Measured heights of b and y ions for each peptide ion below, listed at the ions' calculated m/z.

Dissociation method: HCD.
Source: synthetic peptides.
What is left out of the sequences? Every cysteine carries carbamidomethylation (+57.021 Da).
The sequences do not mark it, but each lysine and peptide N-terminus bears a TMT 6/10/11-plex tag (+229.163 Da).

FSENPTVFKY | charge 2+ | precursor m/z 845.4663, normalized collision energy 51
<mz>905.457</mz><i>0.05</i> <b6>;
<mz>804.409</mz><i>0.10</i> <b5>;
<mz>785.476</mz><i>0.02</i> <y4>;
<mz>707.356</mz><i>0.58</i> <b4>;
<mz>686.407</mz><i>0.10</i> <y3>;
<mz>593.313</mz><i>0.65</i> <b3>;
<mz>539.339</mz><i>0.19</i> <y2>;
<mz>464.271</mz><i>0.70</i> <b2>;
<mz>377.239</mz><i>1.00</i> <b1>

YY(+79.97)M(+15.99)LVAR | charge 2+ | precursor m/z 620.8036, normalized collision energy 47
<mz>783.299</mz><i>0.04</i> <b3>;
<mz>636.263</mz><i>0.40</i> <b2>;
<mz>458.309</mz><i>0.11</i> <y4>;
<mz>393.234</mz><i>0.42</i> <b1>;
<mz>345.224</mz><i>0.11</i> <y3>;
<mz>246.156</mz><i>0.30</i> <y2>;
<mz>175.119</mz><i>1.00</i> <y1>

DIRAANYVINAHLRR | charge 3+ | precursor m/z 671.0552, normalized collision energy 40
<mz>1132.631</mz><i>0.02</i> <b8>;
<mz>1033.563</mz><i>0.03</i> <b7>;
<mz>919.023</mz><i>0.06</i> <b14(2+)>;
<mz>879.527</mz><i>0.04</i> <y7>;
<mz>870.500</mz><i>0.04</i> <b6>;
<mz>833.984</mz><i>0.05</i> <y14(2+)>;
<mz>784.431</mz><i>0.05</i> <b12(2+)>;
<mz>766.443</mz><i>0.06</i> <y6>;
<mz>715.901</mz><i>0.15</i> <b11(2+)>;
<mz>699.392</mz><i>0.07</i> <y12(2+)>;
<mz>680.383</mz><i>0.38</i> <b10(2+)>;
<mz>652.400</mz><i>0.02</i> <y5>;
<mz>623.361</mz><i>0.13</i> <b9(2+)>;
<mz>581.363</mz><i>0.05</i> <y4>;
<mz>571.333</mz><i>0.02</i> <y9(2+)>;
<mz>566.819</mz><i>0.26</i> <b8(2+)>;
<mz>517.285</mz><i>0.25</i> <b7(2+)>;
<mz>489.801</mz><i>0.02</i> <y8(2+)>;
<mz>458.281</mz><i>0.07</i> <b2>;
<mz>444.304</mz><i>0.04</i> <y3>;
<mz>440.267</mz><i>0.02</i> <y7(2+)>;
<mz>435.753</mz><i>0.18</i> <b6(2+)>;
<mz>383.725</mz><i>0.03</i> <y6(2+)>;
<mz>378.732</mz><i>0.02</i> <b5(2+)>;
<mz>345.197</mz><i>0.43</i> <b1>;
<mz>343.213</mz><i>0.02</i> <b4(2+)>;
<mz>331.220</mz><i>0.02</i> <y2>;
<mz>326.704</mz><i>0.03</i> <y5(2+)>;
<mz>307.695</mz><i>0.10</i> <b3(2+)>;
<mz>291.185</mz><i>0.04</i> <y4(2+)>;
<mz>175.119</mz><i>1.00</i> <y1>

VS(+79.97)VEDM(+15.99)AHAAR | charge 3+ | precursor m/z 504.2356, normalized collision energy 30
<mz>1057.447</mz><i>0.04</i> <b7>;
<mz>986.410</mz><i>0.04</i> <b6>;
<mz>839.375</mz><i>0.30</i> <b5>;
<mz>787.352</mz><i>0.09</i> <y7>;
<mz>724.348</mz><i>0.20</i> <b4>;
<mz>672.325</mz><i>0.07</i> <y6>;
<mz>668.794</mz><i>0.04</i> <b10(2+)>;
<mz>633.275</mz><i>0.06</i> <b9(2+)>;
<mz>597.757</mz><i>0.10</i> <b8(2+)>;
<mz>595.305</mz><i>0.10</i> <b3>;
<mz>525.289</mz><i>0.58</i> <y5>;
<mz>508.235</mz><i>0.12</i> <y9(2+)>;
<mz>496.237</mz><i>0.10</i> <b2>;
<mz>458.701</mz><i>0.11</i> <y8(2+)>;
<mz>454.252</mz><i>1.00</i> <y4>;
<mz>394.179</mz><i>0.46</i> <y7(2+)>;
<mz>336.666</mz><i>0.50</i> <y6(2+)>;
<mz>329.239</mz><i>0.10</i> <b1>;
<mz>317.193</mz><i>0.70</i> <y3>;
<mz>263.148</mz><i>0.22</i> <y5(2+)>;
<mz>246.156</mz><i>0.19</i> <y2>;
<mz>227.630</mz><i>0.69</i> <y4(2+)>;
<mz>175.119</mz><i>0.20</i> <y1>

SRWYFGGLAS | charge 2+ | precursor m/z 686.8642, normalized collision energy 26
<mz>1196.641</mz><i>0.10</i> <b8>;
<mz>1083.557</mz><i>0.06</i> <b7>;
<mz>1056.526</mz><i>0.02</i> <y9>;
<mz>1026.536</mz><i>0.03</i> <b6>;
<mz>969.514</mz><i>0.03</i> <b5>;
<mz>822.446</mz><i>0.02</i> <b4>;
<mz>634.343</mz><i>1.00</i> <b9(2+)>;
<mz>598.824</mz><i>0.54</i> <b8(2+)>;
<mz>551.282</mz><i>0.01</i> <y6>;
<mz>542.282</mz><i>0.09</i> <b7(2+)>;
<mz>513.772</mz><i>0.02</i> <b6(2+)>;
<mz>485.261</mz><i>0.03</i> <b5(2+)>;
<mz>473.303</mz><i>0.02</i> <b2>;
<mz>177.087</mz><i>0.07</i> <y2>;
<mz>106.050</mz><i>0.01</i> <y1>